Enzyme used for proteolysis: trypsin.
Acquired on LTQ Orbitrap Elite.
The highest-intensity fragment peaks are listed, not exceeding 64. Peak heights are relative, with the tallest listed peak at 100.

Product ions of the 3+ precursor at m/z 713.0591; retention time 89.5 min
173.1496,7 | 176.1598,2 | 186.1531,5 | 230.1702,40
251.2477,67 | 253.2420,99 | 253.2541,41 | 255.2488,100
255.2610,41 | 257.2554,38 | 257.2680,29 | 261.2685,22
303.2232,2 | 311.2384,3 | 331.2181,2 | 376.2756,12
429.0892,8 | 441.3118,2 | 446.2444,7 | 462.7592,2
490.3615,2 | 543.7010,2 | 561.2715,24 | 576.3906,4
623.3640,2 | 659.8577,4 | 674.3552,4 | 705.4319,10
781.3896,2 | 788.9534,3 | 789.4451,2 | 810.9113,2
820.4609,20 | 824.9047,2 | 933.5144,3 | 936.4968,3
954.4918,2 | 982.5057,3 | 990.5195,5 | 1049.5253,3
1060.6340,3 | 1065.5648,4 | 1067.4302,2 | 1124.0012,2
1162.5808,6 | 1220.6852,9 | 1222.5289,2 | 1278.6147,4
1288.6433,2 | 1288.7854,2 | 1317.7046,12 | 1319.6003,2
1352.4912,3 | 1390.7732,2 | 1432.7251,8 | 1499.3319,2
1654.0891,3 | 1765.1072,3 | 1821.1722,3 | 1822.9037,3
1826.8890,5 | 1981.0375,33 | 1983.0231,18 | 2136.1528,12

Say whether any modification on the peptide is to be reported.
Yes - a TMT 6/10/11-plex tag on the N-terminus, a TMT 6/10/11-plex tag on K6, deamidation on N9 and a TMT 6/10/11-plex tag on K14.

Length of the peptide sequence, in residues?
Number of residues: 14.

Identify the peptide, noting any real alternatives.
(tmt)-TDDLGK(tmt)GGN(deam)DESLK(tmt)
ID confidence: 0.98
Other candidates: nothing close

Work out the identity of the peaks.
* 376.2756 = y1 +K(tmt)
* 576.3906 = y3 +SL
* 705.4319 = y4 +E
* 820.4609 = y5 +D
* 1049.5253 = y8 +GGN(deam)
* 788.9534 = y11++ +LGK(tmt)
* 331.2181 = b1 +(tmt)-T
* 446.2444 = b2 +D
* 561.2715 = b3 +D
* 674.3552 = b4 +L
* 1317.7046 = b9
* 1432.7251 = b10 +D
* 781.3896 = b11++ +E
* 824.9047 = b12++ +S
* 303.2232 = a1
* 230.1702 = tag ion

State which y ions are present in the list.
y1, y3, y4, y5, y8 and y11.

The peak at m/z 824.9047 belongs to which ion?
m/z 824.9047 = b12++; the first 12 residues (TDDLGKGGNDES), charge 2+.

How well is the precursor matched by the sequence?
The mass error is +1.7 ppm, as the calculated m/z is 713.0579.

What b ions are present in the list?
b1, b2, b3, b4, b9, b10, b11 and b12.